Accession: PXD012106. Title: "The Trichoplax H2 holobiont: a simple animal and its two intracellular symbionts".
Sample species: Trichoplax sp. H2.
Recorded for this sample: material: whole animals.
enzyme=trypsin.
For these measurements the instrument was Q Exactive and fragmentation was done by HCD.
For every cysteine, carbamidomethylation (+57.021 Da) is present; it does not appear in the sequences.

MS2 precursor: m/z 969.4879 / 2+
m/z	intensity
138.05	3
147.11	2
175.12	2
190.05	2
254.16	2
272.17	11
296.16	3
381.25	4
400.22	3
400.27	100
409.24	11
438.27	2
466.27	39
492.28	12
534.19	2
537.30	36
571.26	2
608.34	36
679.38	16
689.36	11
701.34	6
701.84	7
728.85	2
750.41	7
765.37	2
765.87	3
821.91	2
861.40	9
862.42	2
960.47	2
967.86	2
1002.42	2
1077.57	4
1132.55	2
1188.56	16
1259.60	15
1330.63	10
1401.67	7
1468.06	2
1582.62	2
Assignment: (-17.03)-QALLGAAAAGGNVGDSSDPRK
Match confidence: 99%
Lower-ranked matches: none
Elemental formula: C80H132N26O30 | Calculated monoisotopic mass: 1936.9603 Da | Precursor mass error: +0.5 ppm | Cleavages seen: 12 of 20 | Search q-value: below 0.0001 | Observed mass: 1936.961 Da | Residues whose order the peaks leave open: Q1-L3, G10-N12, G14-D15, S16-D18, P19-R20
Assignments: 147.11 y1; 254.16 internal PR; 296.16 b3; 381.25 a4; 400.27 y3; 409.24 b4; 438.27 a5; 466.27 b5; 537.30 b6; 608.34 b7; 679.38 b8; 689.36 y6; 701.34 y15++; 701.84 y15++ 13C; 750.41 b9; 765.37 y17++; 765.87 y17++ 13C; 821.91 y18++; 861.40 y8; 960.47 y9; 1077.57 b13; 1188.56 y12; 1259.60 y13; 1330.63 y14; 1401.67 y15